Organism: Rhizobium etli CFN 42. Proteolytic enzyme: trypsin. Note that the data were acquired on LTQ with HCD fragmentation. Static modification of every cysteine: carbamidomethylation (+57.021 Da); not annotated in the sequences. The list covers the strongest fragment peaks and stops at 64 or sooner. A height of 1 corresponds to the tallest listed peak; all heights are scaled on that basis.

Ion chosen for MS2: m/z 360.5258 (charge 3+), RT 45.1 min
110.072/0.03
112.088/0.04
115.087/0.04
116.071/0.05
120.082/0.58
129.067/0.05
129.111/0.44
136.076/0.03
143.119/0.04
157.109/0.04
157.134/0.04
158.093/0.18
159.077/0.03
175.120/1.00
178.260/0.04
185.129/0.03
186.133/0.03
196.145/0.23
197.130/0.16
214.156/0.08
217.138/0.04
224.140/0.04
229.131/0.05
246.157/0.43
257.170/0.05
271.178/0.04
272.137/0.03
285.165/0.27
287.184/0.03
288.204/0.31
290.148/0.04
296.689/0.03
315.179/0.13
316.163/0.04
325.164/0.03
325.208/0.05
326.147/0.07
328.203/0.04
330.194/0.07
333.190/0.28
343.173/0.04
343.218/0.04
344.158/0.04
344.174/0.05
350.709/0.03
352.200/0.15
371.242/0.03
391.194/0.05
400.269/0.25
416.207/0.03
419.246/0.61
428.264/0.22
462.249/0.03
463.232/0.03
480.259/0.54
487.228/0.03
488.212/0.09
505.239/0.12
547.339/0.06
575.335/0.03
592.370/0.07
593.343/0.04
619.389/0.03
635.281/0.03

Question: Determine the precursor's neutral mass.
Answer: Take the m/z, subtract 1.00728, multiply what remains by 3, and you get 1078.556 Da.

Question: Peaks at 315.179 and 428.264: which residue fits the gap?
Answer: The residue matching the gap of 113.085 is leucine or isoleucine (L/I), residue mass 113.084.

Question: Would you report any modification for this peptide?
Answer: No.

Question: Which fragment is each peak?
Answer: [(175.120, "y(1) +R"), (290.148, "y(2) +D"), (391.194, "y(3) +T"), (505.239, "y(4) +N"), (315.179, "b(3) +RAS"), (158.093, "b(3)²⁺"), (428.264, "b(4) +L"), (575.335, "b(5) +F"), (157.109, "y(1)-H2O"), (272.137, "y(2)-H2O"), (487.228, "y(4)-H2O"), (488.212, "y(4)-NH3"), (635.281, "y(5)-NH3"), (287.184, "a(3)"), (400.269, "a(4)"), (547.339, "a(5)"), (112.088, "Imm-R-NH3"), (120.082, "Imm-F")]

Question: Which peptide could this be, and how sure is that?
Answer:
#1 RASLFNTDR, 99%

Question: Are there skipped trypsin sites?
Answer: After R1; 1 in total.